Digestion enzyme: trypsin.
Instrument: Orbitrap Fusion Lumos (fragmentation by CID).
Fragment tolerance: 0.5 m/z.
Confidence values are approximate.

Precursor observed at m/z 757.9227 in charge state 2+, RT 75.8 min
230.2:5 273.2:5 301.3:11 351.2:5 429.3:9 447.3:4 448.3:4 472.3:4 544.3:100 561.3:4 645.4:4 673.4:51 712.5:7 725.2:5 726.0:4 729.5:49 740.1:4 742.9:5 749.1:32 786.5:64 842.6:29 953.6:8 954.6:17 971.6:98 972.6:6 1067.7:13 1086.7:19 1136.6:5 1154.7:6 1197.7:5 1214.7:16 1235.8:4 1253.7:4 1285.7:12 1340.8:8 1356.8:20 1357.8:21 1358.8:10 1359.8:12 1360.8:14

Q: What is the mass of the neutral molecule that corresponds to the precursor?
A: First m/z − 1.00728, then × 2: 1513.831 Da.

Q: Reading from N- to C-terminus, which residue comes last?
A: Arginine, symbol R.

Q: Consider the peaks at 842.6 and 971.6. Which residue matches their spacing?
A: Between the peaks lies a gap of 129.0, matching glutamate (E), for which the residue mass is 129.0.

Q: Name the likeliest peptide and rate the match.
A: (tmt)-AQDEIPALSVSR
Probability correct: 99%

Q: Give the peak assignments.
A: y4 (448.3), y5 (561.3), y7 (729.5), y8 (842.6), y9 (971.6), y10 (1086.7), y11 (1214.7), b1 (301.3), b2 (429.3), b3 (544.3), b4 (673.4), b5 (786.5), b7 (954.6), b8 (1067.7), b9 (1154.7), b10 (1253.7), b11 (1340.8), y7-NH3 (712.5), y9-H2O (953.6), y11-NH3 (1197.7), b9-H2O (1136.6), b10-H2O (1235.8), a1 (273.2), a4 (645.4), prec-H2O^2 (749.1), y9 isotope (972.6)

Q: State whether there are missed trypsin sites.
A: No site was missed.